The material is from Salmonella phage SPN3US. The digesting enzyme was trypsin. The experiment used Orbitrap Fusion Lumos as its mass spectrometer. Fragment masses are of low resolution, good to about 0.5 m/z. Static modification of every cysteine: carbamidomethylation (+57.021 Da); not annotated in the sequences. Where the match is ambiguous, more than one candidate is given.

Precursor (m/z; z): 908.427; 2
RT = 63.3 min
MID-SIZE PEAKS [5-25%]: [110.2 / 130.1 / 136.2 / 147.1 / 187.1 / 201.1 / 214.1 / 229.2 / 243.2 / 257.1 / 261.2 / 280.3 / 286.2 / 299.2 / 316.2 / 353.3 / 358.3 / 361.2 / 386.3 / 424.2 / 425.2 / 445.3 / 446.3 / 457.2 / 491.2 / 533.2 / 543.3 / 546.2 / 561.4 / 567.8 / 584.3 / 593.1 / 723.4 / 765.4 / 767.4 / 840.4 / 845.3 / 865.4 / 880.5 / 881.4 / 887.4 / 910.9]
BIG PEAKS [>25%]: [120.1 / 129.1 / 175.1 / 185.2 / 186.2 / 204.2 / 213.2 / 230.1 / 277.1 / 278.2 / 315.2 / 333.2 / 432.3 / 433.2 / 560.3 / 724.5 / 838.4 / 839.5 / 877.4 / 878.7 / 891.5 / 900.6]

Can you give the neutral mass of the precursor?
Evaluating 2 × (m/z − 1.00728) gives 1814.839 Da.

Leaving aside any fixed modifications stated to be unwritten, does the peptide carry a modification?
Modified: yes (oxidation on M5).

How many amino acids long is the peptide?
15 amino acid residues.

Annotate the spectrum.
y1 +K at 147.1; y2 +G at 204.2; y3 +E at 333.2; y4 +V at 432.3; y5 +Q at 560.3; y6 +Y at 723.4; y7 +D at 838.4; b2 +IV at 213.2; b6 at 765.4; y1-H2O at 129.1; y3-H2O at 315.2; y5-NH3 at 543.3; a2 at 185.2; immonium F at 120.1; immonium Y at 136.2

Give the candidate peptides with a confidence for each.
IVFEM(ox)ENVDYQVEGK
Probability correct: 0.99

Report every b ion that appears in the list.
b2 and b6.

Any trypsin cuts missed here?
Zero missed sites.

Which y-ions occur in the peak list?
y1, y2, y3, y4, y5, y6 and y7.

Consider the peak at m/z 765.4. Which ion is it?
What appears at m/z 765.4 is b6, namely the first 6 residues (IVFEME), charge 1+.